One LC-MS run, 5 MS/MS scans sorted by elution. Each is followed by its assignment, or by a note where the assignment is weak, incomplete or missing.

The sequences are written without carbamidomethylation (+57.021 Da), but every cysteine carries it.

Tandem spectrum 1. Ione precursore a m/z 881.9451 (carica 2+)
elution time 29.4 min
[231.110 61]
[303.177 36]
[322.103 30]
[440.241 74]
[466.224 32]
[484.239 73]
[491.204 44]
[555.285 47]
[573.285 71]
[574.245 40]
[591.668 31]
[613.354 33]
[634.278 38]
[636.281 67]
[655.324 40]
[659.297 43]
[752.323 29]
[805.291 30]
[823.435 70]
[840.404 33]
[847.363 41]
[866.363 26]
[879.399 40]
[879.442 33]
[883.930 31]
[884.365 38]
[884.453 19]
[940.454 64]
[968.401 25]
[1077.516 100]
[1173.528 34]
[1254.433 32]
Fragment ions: y2 at 303.177; y3 at 440.241; b5-H2O at 484.239; b6-H2O at 555.285; b6 at 573.285; y5 at 655.324; b8 at 823.435; y8 at 940.454; y9 at 1077.516
Plausible peptides: {"SIATEALHGDISQHQR": 0.85}
PTMs: none
Calculated monoisotopic mass: 1761.8758 Da
Share of listed intensity explained: 41%
Cleavage: one end was not made by the enzyme

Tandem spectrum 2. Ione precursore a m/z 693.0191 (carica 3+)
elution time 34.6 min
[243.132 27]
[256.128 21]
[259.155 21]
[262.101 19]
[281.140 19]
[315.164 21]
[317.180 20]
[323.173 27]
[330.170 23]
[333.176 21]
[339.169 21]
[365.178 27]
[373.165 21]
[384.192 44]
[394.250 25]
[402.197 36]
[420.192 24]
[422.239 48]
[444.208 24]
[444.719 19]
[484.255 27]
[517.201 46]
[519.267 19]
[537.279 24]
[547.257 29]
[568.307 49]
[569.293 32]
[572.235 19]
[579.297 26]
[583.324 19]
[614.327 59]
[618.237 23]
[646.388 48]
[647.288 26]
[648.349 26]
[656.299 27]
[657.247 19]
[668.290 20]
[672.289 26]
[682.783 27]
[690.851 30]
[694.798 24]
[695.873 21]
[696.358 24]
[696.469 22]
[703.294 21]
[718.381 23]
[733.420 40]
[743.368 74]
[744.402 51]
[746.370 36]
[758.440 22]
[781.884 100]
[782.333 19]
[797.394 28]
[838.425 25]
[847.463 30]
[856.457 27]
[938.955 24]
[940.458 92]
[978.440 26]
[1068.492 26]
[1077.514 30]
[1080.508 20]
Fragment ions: b3 at 315.164; b4-H2O at 384.192; b4 at 402.197; int DISQ at 444.208; b6-H2O at 568.307; b11++ at 569.293; y13++ at 746.370; y14++ at 781.884; y15++ at 838.425; y17++ at 938.955; y8 at 940.458; y9 at 1077.514
Plausible peptides: {"LSNSIATEALHGDISQHQR": 0.85}
PTMs: none
Calculated monoisotopic mass: 2076.0348 Da
Share of listed intensity explained: 26%
Cleavage: one end was not made by the enzyme

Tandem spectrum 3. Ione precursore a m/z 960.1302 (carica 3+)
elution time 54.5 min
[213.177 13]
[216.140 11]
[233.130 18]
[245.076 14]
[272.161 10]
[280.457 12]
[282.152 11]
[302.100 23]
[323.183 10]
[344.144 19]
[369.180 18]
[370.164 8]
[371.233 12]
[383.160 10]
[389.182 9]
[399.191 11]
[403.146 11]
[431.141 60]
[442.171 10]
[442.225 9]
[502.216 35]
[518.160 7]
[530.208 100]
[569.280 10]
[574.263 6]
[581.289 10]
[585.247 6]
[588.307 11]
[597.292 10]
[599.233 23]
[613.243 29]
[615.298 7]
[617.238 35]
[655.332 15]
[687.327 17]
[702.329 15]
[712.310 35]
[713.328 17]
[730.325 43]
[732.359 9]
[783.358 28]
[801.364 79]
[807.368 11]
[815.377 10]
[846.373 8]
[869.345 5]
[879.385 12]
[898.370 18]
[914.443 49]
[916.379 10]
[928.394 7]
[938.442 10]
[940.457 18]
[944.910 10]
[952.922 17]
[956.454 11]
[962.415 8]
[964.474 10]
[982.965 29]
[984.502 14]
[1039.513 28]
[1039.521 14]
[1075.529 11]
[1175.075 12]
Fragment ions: int DE at 245.076; int SLA at 272.161; b3 at 302.100; int DEV at 344.144; a4 at 403.146; b4 at 431.141; y7++ at 442.225; a5 at 502.216; b5 at 530.208; b6-H2O at 599.233; b6 at 617.238; y5 at 655.332; y12-NH3++ at 687.327; a7 at 702.329; b7-H2O at 712.310; b7 at 730.325; b8-H2O at 783.358; b8 at 801.364; b9 at 914.443; y8 at 940.457; y18++ at 982.965; y19++ at 1039.513; y22++ at 1175.075
Plausible peptides: {"DADEVSLALSN(deam)SIATEALHGDISQHQR": 0.70}

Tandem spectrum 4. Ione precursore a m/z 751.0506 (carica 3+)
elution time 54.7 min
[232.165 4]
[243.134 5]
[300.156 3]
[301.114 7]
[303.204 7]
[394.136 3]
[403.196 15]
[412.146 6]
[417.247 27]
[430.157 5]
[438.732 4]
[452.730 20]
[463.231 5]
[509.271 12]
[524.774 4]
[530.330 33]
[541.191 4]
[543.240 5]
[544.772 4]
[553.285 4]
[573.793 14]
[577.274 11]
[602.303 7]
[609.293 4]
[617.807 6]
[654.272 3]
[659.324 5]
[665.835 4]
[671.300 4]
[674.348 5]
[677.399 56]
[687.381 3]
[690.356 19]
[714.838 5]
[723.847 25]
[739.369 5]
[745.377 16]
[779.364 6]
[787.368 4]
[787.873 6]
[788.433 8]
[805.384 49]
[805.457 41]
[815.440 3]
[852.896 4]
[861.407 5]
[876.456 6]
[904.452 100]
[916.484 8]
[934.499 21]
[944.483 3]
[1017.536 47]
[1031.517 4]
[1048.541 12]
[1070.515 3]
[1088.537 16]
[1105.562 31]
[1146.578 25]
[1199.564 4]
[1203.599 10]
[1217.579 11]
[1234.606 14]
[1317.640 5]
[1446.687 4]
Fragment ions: b2 at 243.134; y6 at 577.274; p-NH3+++ at 745.377; y9-H2O at 916.484; y9 at 934.499; y10-NH3 at 1031.517; y10 at 1048.541; b11 at 1203.599; b12 at 1317.640
Plausible peptides: {"IELSSTTQTEINLPFITADAS": 0.50}

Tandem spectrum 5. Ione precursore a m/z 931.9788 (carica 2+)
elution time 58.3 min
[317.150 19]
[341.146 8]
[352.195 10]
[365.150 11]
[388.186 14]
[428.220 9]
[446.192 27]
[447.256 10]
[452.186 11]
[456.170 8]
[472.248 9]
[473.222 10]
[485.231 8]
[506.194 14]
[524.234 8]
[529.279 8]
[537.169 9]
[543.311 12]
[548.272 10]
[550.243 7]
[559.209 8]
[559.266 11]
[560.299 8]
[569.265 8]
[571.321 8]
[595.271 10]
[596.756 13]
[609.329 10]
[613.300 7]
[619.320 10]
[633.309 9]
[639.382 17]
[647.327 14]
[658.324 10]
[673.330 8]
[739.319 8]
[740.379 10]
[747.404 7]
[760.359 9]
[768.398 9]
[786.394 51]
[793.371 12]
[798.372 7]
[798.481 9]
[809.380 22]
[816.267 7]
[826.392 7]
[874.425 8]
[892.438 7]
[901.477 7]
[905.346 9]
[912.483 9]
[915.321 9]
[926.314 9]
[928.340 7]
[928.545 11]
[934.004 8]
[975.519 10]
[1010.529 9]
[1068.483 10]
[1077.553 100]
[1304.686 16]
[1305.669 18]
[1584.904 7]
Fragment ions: b3 at 317.150; b4 at 446.192; y6 at 548.272; b5 at 559.266; b7-H2O at 768.398; b7 at 786.394; y11 at 1077.553; y13 at 1304.686
Plausible peptides: {"SQTEINLPFITADASGAK": 0.65}

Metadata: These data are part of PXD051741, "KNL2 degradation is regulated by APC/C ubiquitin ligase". Sample origin: Arabidopsis thaliana. Sample conditions: extract: IgG bead affinity purification, in-gel tryptic digest. The sample was digested using trypsin. Spectrometer: maXis.